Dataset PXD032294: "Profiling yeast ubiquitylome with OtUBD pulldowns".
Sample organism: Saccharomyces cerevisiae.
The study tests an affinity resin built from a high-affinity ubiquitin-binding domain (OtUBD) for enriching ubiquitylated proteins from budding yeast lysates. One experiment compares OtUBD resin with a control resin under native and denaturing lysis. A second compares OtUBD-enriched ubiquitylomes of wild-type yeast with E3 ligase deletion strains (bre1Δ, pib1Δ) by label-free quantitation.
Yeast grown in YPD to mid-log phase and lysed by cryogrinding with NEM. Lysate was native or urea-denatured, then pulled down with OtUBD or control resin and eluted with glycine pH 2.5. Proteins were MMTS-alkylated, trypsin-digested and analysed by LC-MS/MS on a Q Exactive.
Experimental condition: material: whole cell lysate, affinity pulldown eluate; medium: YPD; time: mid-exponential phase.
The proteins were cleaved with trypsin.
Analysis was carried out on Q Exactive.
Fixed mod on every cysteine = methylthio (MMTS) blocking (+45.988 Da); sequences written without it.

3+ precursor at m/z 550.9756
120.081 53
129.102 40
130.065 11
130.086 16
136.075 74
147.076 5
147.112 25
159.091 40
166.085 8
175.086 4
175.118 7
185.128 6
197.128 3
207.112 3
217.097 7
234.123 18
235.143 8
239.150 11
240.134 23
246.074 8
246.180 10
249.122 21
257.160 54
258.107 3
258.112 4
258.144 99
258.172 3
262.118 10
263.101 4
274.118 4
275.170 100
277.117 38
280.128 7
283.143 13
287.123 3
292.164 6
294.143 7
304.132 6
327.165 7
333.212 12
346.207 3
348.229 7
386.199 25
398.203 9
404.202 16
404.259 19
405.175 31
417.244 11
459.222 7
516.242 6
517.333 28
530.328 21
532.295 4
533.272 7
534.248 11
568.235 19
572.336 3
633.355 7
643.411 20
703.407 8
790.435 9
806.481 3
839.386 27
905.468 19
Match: VYKELIDSWIASVK
Confidence in the match: 99%
Alternative assignments: -
Modifications: none
Molecular formula: C78H123N17O22
Monoisotopic mass: 1649.9029 Da
Mass error: +1.3 ppm
Bond coverage: 8 of 13
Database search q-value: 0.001
Protein's organism: Saccharomyces cerevisiae
Order taken from the database: V1-L5, I10-A11
Ion assignments: {"129.102": "y1-H2O", "130.086": "y1-NH3", "136.075": "imm Y", "147.112": "y1", "159.091": "imm W", "235.143": "a2", "240.134": "int ASV-H2O", "246.180": "y2", "258.144": "int ASV", "333.212": "y3", "517.333": "y5", "633.355": "b5", "703.407": "y6", "790.435": "y7", "905.468": "y8"}